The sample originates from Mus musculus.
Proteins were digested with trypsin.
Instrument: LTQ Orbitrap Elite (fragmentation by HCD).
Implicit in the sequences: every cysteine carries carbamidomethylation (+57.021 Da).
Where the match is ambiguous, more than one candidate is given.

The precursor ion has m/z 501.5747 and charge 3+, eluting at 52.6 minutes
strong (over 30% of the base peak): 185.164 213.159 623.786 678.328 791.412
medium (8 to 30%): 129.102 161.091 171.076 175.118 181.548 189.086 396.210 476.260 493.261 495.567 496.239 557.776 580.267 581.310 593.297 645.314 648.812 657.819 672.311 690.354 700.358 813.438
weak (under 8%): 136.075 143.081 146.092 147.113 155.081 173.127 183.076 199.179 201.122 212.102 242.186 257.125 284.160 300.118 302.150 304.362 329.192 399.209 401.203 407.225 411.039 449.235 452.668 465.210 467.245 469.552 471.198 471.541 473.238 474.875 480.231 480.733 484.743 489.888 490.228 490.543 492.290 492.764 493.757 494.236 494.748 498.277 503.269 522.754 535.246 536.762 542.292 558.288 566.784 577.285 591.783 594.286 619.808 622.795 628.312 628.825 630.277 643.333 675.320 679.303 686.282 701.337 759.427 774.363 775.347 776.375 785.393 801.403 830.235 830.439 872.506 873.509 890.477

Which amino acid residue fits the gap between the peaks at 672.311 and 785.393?
The spacing of 113.082 matches leucine or isoleucine (L/I), whose residue mass is 113.084.

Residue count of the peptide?
The peptide has 14 residues.

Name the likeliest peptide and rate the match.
{"STEAESILHSEGSR": "almost certain, 99%"}

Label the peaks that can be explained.
161.091 [a2], 171.076 [b2-H2O], 175.118 [y1], 189.086 [b2], 300.118 [b3-H2O], 302.150 [y3-NH3], 484.743 [b9²⁺], 493.261 [y9²⁺], 495.567 [prec-H2O³⁺], 535.246 [y5], 557.776 [y10²⁺], 593.297 [y11²⁺], 648.812 [y12-H2O²⁺], 657.819 [y12²⁺], 672.311 [y6], 785.393 [y7]

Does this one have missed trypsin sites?
None were missed.

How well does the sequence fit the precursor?
Taking 501.5742 as the calculated m/z, the error equals +0.9 ppm.